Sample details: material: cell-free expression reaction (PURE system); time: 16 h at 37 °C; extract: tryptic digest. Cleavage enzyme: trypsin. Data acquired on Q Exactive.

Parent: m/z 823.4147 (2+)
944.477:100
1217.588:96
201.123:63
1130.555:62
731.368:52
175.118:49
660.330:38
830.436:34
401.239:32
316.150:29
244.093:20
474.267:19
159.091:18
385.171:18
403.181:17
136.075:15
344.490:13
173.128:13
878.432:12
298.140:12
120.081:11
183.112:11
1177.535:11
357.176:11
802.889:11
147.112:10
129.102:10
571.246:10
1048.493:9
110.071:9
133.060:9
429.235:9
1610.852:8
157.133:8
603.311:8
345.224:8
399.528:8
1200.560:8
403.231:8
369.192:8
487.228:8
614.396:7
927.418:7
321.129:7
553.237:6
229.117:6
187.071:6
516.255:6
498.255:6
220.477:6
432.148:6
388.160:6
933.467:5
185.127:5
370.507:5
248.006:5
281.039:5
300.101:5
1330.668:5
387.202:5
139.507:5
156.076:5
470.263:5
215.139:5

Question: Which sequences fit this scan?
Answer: LSDISWNVAGEEAVR (confidence 0.99)

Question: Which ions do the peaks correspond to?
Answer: 944.477 y9; 1217.588 y11; 201.123 b2; 1130.555 y10; 731.368 y7; 175.118 y1; 660.330 y6; 830.436 y8; 401.239 a4; 316.150 b3; 474.267 y4; 159.091 imm W; 403.181 int. SDIS; 173.128 a2; 298.140 b3-18; 183.112 b2-18; 357.176 int. VAGE; 429.235 b4; 603.311 y5; 345.224 y3; 1200.560 y11-17; 369.192 int. ISW-18; 487.228 int. SWNV; 229.117 int. DI; 187.071 int. GE; 498.255 b5-18; 388.160 int. SWN; 1330.668 y12; 387.202 int. ISW

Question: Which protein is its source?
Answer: Small ribosomal subunit protein bS1 (rpsA, P0AG69, Escherichia coli), residues 393 to 407.

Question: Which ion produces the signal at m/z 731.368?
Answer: The peak at m/z 731.368 is y7: the last 7 residues (AGEEAVR), charge 1+.